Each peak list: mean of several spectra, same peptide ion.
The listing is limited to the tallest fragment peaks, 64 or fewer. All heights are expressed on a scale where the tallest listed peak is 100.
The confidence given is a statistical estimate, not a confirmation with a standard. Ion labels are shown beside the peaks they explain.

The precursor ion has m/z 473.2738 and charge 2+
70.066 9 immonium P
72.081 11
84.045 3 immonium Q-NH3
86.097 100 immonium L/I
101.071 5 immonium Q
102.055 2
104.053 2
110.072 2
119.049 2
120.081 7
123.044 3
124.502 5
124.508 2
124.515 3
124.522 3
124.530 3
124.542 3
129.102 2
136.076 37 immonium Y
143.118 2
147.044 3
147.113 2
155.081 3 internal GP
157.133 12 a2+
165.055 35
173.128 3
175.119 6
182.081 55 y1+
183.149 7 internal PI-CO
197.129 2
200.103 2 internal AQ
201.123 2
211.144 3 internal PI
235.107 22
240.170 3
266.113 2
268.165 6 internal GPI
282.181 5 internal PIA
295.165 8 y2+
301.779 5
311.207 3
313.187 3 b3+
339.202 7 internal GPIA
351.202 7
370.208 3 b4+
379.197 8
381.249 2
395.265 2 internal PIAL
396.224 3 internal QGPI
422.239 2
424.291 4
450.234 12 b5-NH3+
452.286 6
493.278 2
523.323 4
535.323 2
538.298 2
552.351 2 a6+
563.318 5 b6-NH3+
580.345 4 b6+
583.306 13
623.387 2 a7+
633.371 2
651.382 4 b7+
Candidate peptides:
1) LAQGPIALY: near certain, 99%
Matched intensity: 61%
Bond coverage: 5 of 8
Protein match: Tyrosine--tRNA ligase (tyrS, P0AGJ9)
Order taken from the database: L1-Q3, P5-I6

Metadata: The sample is from Escherichia coli. Fragmentation type: HCD.